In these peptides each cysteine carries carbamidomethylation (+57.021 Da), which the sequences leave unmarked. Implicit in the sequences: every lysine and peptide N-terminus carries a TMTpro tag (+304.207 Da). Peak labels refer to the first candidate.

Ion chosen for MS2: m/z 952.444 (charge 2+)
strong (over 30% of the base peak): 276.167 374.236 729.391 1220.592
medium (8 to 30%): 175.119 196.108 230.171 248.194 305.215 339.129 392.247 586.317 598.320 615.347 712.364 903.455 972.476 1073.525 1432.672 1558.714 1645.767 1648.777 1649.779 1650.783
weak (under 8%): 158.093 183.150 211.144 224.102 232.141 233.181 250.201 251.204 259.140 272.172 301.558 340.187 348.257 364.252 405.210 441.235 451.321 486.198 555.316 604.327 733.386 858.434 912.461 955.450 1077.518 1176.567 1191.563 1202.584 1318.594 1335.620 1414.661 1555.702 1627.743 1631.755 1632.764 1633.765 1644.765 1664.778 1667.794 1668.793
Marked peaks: y1-NH3 at 158.093, y1 at 175.119, int. PL-CO at 183.150, int. PL at 211.144, y2-NH3 at 259.140, y2 at 276.167, tag ion at 305.215, int. PLE at 340.187, y3 at 405.210, int. PLET at 441.235, b3-H3PO4 at 586.317, y5-NH3 at 598.320, y5 at 615.347, y6-NH3 at 712.364, y6 at 729.391, b4-H3PO4 at 733.386, y7 at 858.434, precursor-H3PO4^2 at 903.455, y8-NH3 at 955.450, y8 at 972.476, y9 at 1073.525, b7-H3PO4 at 1077.518, b8-H3PO4 at 1191.563, y10-H2O at 1202.584, y10 at 1220.592, y11-NH3 at 1318.594, y11 at 1335.620, y12-H2O at 1414.661, y12 at 1432.672
Top hit: S[+79.9663]PDFTNENPLETR (near certain, 99%)
Modifications: phosphorylation on S1 | Chemical formula: C72[13C]7H124N19[15N]2O31P | Calculated mass: 1902.8685 Da | Share of listed intensity explained: 53% | Order not shown by the fragments: P9-L10

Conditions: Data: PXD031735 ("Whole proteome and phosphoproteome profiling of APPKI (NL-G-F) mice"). Sample species: Mus musculus. Brain proteome and phosphoproteome of APP knock-in (NL-G-F) mice were profiled with TMT labelling and compared with wild type controls to understand molecular changes in amyloid pathology. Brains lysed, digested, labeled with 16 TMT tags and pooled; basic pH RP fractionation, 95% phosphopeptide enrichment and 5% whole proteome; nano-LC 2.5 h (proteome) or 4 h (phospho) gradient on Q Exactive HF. Protease: trypsin. Run on Q Exactive HF, fragmented with HCD.